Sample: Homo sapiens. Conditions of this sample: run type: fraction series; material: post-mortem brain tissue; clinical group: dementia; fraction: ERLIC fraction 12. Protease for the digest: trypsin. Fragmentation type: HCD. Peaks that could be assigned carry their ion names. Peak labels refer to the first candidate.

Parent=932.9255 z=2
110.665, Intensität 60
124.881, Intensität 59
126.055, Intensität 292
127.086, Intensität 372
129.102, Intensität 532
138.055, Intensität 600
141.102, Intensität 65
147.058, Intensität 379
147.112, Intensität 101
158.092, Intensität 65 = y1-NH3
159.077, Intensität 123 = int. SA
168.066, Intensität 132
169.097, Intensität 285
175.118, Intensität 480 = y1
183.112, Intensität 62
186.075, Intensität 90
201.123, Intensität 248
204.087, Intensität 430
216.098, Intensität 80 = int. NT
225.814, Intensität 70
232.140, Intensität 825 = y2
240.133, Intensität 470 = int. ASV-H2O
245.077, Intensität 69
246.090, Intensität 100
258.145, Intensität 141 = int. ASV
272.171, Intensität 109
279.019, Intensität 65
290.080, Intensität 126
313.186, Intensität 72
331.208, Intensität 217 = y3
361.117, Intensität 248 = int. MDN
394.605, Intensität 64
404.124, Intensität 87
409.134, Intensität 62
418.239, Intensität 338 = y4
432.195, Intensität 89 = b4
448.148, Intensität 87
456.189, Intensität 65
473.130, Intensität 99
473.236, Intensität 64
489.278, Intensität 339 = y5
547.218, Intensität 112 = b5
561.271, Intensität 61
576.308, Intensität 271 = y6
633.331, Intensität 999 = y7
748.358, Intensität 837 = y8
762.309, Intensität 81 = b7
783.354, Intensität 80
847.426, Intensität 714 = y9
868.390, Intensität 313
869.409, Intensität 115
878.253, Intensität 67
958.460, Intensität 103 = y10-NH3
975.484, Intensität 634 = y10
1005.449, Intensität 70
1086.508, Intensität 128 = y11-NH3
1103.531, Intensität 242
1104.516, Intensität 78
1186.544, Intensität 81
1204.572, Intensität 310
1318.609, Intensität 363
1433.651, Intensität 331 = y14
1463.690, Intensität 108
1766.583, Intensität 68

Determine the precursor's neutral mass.
That works out to 1863.836 Da: (m/z − 1.00728) × 2.

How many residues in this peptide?
The peptide has 18 residues.

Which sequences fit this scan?
[Carbamyl]-VSAMDNTQQVDGSASVGR
Confidence in the match: 0.99

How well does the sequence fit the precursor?
The calculated value is m/z 932.9263, and the resulting error is -0.9 ppm.

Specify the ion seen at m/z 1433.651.
The peak at m/z 1433.651 is the ion y14, which here means the last 14 residues (DNTQQVDGSASVGR), charge 1+.

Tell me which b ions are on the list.
b4, b5 and b7.